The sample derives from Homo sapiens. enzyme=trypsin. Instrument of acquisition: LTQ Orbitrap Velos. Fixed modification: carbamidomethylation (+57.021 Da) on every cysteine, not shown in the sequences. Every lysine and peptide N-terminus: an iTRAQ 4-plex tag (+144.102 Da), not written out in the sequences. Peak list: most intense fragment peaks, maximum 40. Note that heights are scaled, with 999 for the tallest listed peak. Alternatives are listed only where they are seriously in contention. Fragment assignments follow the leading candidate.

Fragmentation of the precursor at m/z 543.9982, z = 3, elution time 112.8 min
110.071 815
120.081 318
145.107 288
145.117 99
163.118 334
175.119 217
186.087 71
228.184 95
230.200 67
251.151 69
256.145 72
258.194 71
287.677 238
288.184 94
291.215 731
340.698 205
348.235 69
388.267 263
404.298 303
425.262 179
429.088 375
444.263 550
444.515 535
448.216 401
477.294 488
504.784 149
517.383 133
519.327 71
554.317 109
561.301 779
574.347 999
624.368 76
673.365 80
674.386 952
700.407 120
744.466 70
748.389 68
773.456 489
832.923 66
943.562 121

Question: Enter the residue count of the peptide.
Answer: 12 amino acid residues.

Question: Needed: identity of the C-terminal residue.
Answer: Lysine (K)

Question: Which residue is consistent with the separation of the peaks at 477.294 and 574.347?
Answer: The distance between the peaks is 97.053, which fits the residue mass of proline (P), 97.053.

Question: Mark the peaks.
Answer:
mz,ion
291.22,y1+ +K
477.29,y2+ +W
574.35,y3+ +P
287.68,y3++
448.22,b3+ +TSD
561.30,b4+ +L
674.39,b5+ +I
773.46,b6+ +V
943.56,b8+ +LG
145.11,intact tag
288.18,y3++ 13C

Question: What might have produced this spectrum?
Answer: {"TSDLIVLGLPWK": "firm"}